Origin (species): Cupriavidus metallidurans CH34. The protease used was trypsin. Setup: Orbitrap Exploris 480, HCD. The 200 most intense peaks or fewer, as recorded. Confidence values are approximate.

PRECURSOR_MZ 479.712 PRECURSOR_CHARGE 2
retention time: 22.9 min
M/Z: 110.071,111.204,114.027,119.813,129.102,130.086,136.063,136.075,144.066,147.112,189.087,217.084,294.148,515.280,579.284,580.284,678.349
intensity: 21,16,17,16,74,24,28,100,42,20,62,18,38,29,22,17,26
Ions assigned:
129.102: y1-18
130.086: y1-17
136.075: immonium Y
147.112: y1
189.087: a2
217.084: b2
294.148: y2
515.280: y5-64
579.284: y5
580.284: y5 iso1
678.349: y6-64
Candidate peptides:
1. DTYDAVM[+15.9949]K (almost certain, 99%)
Mods: oxidation on M7 | Theoretical neutral mass: 957.4113 Da | Explained intensity: 76% | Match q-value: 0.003 | From protein: Isochorismatase hydrolase (Rmet_5311, Q1LCF6) | Location: 181-188 | Measured neutral mass: 957.409 Da | Order not shown by the fragments: D1-T2, D4-V6